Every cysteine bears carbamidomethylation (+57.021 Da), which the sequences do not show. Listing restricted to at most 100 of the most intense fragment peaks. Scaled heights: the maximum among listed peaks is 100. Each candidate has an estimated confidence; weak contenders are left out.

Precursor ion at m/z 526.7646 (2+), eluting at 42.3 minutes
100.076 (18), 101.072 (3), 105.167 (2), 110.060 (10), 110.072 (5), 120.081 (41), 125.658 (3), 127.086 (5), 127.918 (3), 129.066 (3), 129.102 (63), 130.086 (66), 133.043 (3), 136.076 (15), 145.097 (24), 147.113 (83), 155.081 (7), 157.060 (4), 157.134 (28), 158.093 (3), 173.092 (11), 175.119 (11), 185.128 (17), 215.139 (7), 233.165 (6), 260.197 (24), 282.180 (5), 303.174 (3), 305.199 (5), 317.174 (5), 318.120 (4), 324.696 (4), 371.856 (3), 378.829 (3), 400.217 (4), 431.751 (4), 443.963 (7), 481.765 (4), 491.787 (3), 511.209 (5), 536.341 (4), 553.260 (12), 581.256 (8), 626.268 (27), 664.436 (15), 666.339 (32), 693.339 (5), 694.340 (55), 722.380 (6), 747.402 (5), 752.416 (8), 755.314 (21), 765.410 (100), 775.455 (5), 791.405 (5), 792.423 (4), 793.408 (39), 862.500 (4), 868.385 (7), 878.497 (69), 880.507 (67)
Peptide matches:
* ALIESGFCR (highly likely)
PTMs: only the fixed ones | Molecular formula: C45H73N13O14S | Calculated mass: 1051.5121 Da | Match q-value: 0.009 | Precursor neutral mass: 1051.515 Da
Peaks accounted for:
  120.081 imm. F
  133.043 imm. C(cam)
  157.134 a2
  158.093 y1-NH3
  175.119 y1
  185.128 b2
  318.120 y2-NH3
  626.268 y5
  755.314 y6
  868.385 y7

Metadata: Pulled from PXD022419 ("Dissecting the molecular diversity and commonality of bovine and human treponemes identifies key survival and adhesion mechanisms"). Sample conditions: material: cell pellet. Protease for the digest: trypsin. The mass spectrometer was Q Exactive.